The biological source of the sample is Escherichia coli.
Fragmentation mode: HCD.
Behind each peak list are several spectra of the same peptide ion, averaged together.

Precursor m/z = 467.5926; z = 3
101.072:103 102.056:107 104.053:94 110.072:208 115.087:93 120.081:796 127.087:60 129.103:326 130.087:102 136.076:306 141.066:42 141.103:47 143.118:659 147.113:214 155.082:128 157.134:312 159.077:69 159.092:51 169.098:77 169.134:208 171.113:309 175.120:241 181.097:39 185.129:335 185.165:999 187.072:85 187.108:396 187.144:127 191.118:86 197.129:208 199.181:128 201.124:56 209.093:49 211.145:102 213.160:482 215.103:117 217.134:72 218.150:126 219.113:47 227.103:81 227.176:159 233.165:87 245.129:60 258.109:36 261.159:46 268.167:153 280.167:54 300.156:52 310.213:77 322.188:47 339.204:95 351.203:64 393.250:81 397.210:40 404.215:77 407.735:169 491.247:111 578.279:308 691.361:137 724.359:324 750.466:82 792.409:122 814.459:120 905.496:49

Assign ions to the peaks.
y1 +K 147.113
y2 +A 218.150
y4 +GE 404.215
y5 +S 491.247
y6 +S 578.279
y7 +L 691.361
y8 +T 792.409
y9 +I 905.496
b2 +GI 171.113
b3 +E 300.156
b4 +P 397.210
y1-H2O 129.103
y1-NH3 130.087
y2-NH3 201.124
a2 143.118
internal-GEA 258.109
internal-PVI 310.213
imm E 102.056

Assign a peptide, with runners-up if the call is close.
GIEPVITLSSGEAK, probability 99%

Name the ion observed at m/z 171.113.
m/z 171.113 is b2: the first 2 residues (GI), charge 1+.

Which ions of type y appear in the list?
y1, y2, y4, y5, y6, y7, y8 and y9.